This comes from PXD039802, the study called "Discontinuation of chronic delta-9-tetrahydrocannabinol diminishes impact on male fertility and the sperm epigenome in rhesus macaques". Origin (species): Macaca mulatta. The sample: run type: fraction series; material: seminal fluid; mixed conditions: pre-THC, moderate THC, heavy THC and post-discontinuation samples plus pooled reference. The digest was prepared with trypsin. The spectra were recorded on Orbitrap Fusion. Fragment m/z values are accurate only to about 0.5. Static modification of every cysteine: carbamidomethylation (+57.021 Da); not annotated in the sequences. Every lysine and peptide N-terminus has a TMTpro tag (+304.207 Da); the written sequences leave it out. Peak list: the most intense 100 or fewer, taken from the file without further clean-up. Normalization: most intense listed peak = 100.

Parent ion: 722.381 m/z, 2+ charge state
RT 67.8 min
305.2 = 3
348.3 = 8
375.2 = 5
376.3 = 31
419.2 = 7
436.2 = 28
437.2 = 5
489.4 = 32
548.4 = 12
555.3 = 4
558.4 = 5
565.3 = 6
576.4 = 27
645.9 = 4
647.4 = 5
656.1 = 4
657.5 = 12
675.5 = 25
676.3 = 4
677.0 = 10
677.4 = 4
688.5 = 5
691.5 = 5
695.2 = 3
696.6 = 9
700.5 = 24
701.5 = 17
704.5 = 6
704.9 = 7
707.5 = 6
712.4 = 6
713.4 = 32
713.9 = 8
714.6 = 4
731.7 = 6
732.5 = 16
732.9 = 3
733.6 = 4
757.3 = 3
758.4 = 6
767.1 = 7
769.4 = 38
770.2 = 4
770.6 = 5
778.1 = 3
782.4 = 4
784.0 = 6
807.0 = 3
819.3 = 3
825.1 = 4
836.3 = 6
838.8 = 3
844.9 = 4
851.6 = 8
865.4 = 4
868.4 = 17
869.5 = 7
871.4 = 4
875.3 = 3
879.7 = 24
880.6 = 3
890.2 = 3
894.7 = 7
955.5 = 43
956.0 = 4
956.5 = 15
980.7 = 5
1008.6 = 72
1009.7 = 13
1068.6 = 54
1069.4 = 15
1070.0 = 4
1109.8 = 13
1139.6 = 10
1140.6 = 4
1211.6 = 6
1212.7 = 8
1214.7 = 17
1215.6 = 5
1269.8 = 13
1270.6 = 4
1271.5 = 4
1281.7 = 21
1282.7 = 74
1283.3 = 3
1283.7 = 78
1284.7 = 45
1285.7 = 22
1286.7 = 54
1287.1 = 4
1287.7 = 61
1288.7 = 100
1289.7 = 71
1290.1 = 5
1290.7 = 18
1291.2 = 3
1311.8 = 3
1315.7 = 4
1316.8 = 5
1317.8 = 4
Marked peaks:
b1: 376.3
y3-17: 419.2
y3: 436.2
y3 13C: 437.2
b2: 489.4
a3: 548.4
b3-18: 558.4
y4: 565.3
b3: 576.4
a4: 647.4
b4-18: 657.5
b4: 675.5
b4 13C: 676.3
a5: 704.5
y5: 712.4
precursor-18^2: 713.4
b5: 732.5
y6: 769.4
y6 13C: 770.2
a6: 851.6
y7: 868.4
y7 13C: 869.5
b6: 879.7
b6 13C: 880.6
y8: 955.5
b7: 1008.6
b7 13C: 1009.7
y9: 1068.6
y9 13C: 1069.4
b8: 1109.8
b9: 1269.8
b9 13C: 1270.6
Interpretation: ALSVGFETCR (99%)
Modifications: only the fixed ones
Formula: C56[13C]7H103N15[15N]2O19S
Calculated monoisotopic mass: 1442.7512 Da
Matched intensity: 40%
Bond coverage: 9 of 9
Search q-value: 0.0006
Protein match: CD44 antigen (CD44, F6ZDZ8)
Location: 69-78
Observed mass: 1442.747 Da